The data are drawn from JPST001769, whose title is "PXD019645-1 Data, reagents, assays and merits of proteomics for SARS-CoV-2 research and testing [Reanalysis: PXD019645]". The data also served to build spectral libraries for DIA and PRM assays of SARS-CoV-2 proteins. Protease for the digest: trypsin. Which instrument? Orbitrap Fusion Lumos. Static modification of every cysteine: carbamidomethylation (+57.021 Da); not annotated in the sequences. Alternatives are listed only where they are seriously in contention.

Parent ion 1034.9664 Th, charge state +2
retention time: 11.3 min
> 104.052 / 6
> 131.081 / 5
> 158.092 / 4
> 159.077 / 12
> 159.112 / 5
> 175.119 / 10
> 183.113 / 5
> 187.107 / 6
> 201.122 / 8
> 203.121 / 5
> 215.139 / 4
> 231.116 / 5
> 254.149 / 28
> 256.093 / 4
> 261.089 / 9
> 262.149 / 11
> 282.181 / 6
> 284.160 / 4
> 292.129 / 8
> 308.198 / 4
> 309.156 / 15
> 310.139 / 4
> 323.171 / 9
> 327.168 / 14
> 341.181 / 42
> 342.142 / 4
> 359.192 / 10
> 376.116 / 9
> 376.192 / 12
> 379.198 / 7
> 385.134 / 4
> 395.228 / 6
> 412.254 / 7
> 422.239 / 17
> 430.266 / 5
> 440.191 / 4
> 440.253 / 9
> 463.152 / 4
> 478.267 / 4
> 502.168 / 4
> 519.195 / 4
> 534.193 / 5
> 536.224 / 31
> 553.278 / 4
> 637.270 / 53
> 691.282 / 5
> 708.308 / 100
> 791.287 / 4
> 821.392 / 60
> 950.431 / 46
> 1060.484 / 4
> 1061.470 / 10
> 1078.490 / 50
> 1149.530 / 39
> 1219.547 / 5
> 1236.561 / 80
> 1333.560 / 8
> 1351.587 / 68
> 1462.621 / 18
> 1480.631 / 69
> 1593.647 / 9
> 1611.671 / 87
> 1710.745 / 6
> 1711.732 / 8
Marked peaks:
175.119: y1
262.149: y2
376.192: y3
536.224: y4
637.270: y5
708.308: y6
821.392: y7
950.431: y8
1078.490: y9
1149.530: y10
1236.561: y11
1351.587: y12
1480.631: y13
1611.671: y14
1710.745: y15
159.077: b2
359.192: b4
158.092: y1-NH3
519.195: y4-NH3
691.282: y6-NH3
1060.484: y9-H2O
1061.470: y9-NH3
1462.621: y13-H2O
1593.647: y14-H2O
254.149: b3-H2O
341.181: b4-H2O
440.253: b5-H2O
131.081: a2
159.112: internal SV-CO
183.113: internal LS-H2O
187.107: internal SV
201.122: internal LS
203.121: internal VM-CO
215.139: internal TL
231.116: internal VM
261.089: internal ME
376.116: internal MED
463.152: internal MEDS
104.052: imm(M)
Assignment: GTLSVMEDSAQEIATCNSR
Confidence: high, 99%
Chemical formula: C81H137N25O34S2 | Cleavages seen: 16 of 18 | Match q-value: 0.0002 | Neutral mass: 2067.918 Da